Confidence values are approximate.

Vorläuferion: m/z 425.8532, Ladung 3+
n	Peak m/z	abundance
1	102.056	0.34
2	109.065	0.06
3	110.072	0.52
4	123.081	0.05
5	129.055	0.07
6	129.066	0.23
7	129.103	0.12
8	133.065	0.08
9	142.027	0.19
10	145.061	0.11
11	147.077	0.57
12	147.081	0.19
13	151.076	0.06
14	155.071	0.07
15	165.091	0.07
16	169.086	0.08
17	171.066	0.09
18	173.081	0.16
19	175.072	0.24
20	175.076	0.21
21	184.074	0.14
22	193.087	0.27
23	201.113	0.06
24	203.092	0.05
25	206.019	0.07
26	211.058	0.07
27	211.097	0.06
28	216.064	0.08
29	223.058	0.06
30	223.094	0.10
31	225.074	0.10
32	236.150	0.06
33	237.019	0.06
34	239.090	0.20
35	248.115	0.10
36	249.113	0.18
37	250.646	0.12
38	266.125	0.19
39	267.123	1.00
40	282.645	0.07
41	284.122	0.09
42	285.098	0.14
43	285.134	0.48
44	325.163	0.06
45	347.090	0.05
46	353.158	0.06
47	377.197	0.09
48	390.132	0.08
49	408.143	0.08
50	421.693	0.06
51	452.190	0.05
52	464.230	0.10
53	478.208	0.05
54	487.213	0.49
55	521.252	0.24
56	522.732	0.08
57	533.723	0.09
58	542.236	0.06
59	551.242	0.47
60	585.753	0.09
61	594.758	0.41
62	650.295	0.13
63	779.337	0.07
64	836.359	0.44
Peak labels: 377.20 is y3 | 464.23 is y4 | 521.25 is y5 | 650.30 is y6 | 779.34 is y7 | 836.36 is y8 | 487.21 is y9(2+) | 522.73 is y10(2+) | 551.24 is y11(2+) | 594.76 is y12(2+) | 175.07 is b2 | 249.11 is b6(2+) | 478.21 is y9-H2O(2+) | 542.24 is y11-H2O(2+) | 585.75 is y12-H2O(2+) | 147.08 is a2 | 129.07 is internal GA | 145.06 is internal SG | 266.13 is internal GAH | 353.16 is internal SGAH | 102.06 is imm(E) | 110.07 is imm(H)
Match: SSGAHGEEGSARM
Confidence: 99%
Mods: none
Theoretical neutral mass: 1274.5310 Da
Precursor error: +5.3 ppm
Explained intensity: 49%
Bond coverage: 10 of 12
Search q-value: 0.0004
Source protein: Cytochrome c oxidase subunit 6A1, mitochondrial (Cox6a1, P43024)
Residues: 27-39

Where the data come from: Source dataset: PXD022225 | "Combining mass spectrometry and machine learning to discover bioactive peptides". This sample is of Mus musculus origin. Recorded for this sample: material: brain; strain: C57BL/KS; genotype: Lepr db/+; health: lean control; time: age 15 weeks. Digestion: none; peptides measured without protease treatment. Fragmentation was carried out by HCD.